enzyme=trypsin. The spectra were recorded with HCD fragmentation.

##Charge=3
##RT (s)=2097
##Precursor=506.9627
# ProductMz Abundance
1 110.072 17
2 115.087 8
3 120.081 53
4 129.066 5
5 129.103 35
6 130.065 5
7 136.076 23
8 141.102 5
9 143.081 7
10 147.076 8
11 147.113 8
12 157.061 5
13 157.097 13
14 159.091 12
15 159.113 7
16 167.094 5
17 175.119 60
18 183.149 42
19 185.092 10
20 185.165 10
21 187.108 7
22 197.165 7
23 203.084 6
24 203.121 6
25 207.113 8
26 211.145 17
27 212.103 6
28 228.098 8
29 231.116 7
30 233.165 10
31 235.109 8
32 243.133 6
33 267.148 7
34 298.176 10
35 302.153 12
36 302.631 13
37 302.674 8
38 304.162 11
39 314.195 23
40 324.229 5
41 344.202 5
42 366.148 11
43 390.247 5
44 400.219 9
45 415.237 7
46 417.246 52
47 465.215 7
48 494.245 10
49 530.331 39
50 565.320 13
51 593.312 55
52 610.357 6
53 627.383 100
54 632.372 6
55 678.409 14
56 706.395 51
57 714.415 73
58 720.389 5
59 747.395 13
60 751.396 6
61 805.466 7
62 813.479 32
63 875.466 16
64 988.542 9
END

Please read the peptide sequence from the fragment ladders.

Since the precursor at m/z 506.9627 has charge 3+, its neutral mass is 1517.866 Da.

y ions, from the C-terminus, starting at water plus a proton (19.018):
y1 175.119: +156.101 = R
y2 304.162: +129.043 = E
y3 417.246: +113.084 = L/I
y4 530.331: +113.085 = L/I
y5 627.383: +97.052 = P
y6 714.415: +87.032 = S
y7 813.479: +99.064 = V
Beyond the last y ion, up to the whole peptide (MH+): 705.39 = a gap, not read here

b ions, from the N-terminus, starting at a proton (1.007):
b? 494.245: +493.238 = a gap, not read here
b? 593.312: +99.067 = V
b? 706.395: +113.083 = L/I
b? 805.466: +99.071 = V

Combined: [493.238 Da]VLVSPLLER. These steps give only the mass of each gap. I and L are not distinguished.

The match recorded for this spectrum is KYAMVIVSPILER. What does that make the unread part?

493.238 = KYAM (calculated 493.236)
Whole peptide: calculated 1517.864 Da, measured 1517.866.

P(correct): 99%
Peak labels: 627.38 (y5), 714.42 (y6), 175.12 (y1), 593.31 (b5), 417.25 (y3), 706.40 (b6), 183.15 (int. PI-CO), 530.33 (y4), 813.48 (y7), 136.08 (imm(Y)), 314.20 (y5++), 211.15 (int. PI), 875.47 (b8-NH3), 157.10 (int. SP-CO), 565.32 (a5), 302.15 (int. AMV), 304.16 (y2), 366.15 (int. YAM), 298.18 (int. SPI), 185.09 (int. SP), 494.25 (b4), 400.22 (y3-NH3), 235.11 (int. YA), 207.11 (int. YA-CO), 465.22 (int. YAMV), 805.47 (b7), 187.11 (int. VS), 159.11 (int. VS-CO), 231.12 (int. MV), 415.24 (int. AMVI), 610.36 (y5-NH3), 203.12 (int. MV-CO), 243.13 (int. LE), 203.08 (int. AM), 324.23 (int. PIL), 344.20 (int. MVI)